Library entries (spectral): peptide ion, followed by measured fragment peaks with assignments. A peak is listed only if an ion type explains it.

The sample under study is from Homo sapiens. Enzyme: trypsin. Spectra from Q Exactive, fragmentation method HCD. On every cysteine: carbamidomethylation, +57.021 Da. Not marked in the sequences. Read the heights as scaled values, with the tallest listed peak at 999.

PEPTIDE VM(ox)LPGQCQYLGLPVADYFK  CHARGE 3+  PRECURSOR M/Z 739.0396
BEGIN PEAKS
247.112	320 b2,
360.195	177 b3,
420.219	171 y7++,
626.292	183 y5-NH3,
642.329	248 b6,
643.312	186 y5,
742.382	93 y6,
839.431	999 y7,
930.423	213 b8,
991.511	240 y9-H2O,
1009.538	567 y9,
1093.501	184 b9,
1122.609	222 y10,
1263.590	155 b11,
1285.680	81 y11
END PEAKS
Confidence in the match: near certain

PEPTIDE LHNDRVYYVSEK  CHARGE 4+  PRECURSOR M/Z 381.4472
BEGIN PEAKS
251.150	281 b2,
258.145	376 y2-H2O,
276.158	239 y2,
318.666	347 b5++,
363.188	999 y3,
368.200	512 b6++,
449.731	811 b7++,
531.264	440 b8++,
735.387	252 b6,
898.451	371 b7
END PEAKS
Confidence in the match: near certain

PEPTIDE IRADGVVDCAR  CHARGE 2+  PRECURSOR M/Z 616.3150
BEGIN PEAKS
253.166	318 b2-NH3,
270.193	136 b2,
302.132	200 y5-NH3++,
343.162	89 internal ADGV,
389.165	119 y3-NH3,
406.187	959 y3,
456.257	792 b4,
521.213	85 y4,
607.305	133 precursor-H2O++,
607.801	194 precursor-NH3++,
612.344	152 b6,
620.281	124 y5,
711.418	150 b7,
776.372	895 y7,
826.442	999 b8,
891.400	161 y8,
962.436	481 y9,
986.472	113 b9,
1101.507	91 y10-NH3
END PEAKS
Confidence in the match: near certain